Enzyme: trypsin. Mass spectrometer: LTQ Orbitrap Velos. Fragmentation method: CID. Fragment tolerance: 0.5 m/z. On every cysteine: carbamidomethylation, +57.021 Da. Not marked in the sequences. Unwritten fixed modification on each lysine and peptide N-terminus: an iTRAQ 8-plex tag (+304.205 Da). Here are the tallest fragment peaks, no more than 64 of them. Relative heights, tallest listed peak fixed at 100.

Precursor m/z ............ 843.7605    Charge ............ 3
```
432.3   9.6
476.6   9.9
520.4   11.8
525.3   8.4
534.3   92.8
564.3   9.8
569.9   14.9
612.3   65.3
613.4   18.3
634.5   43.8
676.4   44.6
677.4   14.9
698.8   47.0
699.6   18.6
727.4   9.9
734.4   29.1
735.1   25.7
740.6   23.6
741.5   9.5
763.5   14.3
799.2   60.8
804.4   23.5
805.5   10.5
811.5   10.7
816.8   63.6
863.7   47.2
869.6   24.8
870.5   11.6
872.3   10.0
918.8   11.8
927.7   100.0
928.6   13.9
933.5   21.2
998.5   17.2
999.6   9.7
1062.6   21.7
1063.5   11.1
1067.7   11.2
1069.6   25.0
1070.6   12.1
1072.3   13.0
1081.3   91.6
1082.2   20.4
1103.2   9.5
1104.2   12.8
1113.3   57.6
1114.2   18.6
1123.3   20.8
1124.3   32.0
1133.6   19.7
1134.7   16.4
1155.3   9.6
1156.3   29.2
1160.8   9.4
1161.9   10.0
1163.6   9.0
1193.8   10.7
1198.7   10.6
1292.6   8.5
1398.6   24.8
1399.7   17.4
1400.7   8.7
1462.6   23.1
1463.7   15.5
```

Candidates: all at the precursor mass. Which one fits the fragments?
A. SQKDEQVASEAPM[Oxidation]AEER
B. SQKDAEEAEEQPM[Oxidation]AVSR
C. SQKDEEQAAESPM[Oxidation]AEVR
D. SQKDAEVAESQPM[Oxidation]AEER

The answer is B. Matches (b and y ions) = 7 for A, 19 for B, 8 for C and 10 for D.

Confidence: 0.99
What each peak is:
y4 432.3
y6 +PM[Oxidation] 676.4
y7 +Q 804.4
y8 +E 933.5
y9 +E 1062.6
y10 +A 1133.6
y13 +AEE 1462.6
y16(2+) +QKD 1069.6
b2 +SQ 520.4
b4 +KD 1067.7
b4(2+) 534.3
b5(2+) +A 569.9
b6(2+) +E 634.5
b7(2+) +E 698.8
b8(2+) +A 734.4
b9(2+) +E 799.2
b10(2+) +E 863.7
b11(2+) +Q 927.7
y6 M+1 677.4
y7 M+1 805.5
y9 M+1 1063.5
y13 M+1 1463.7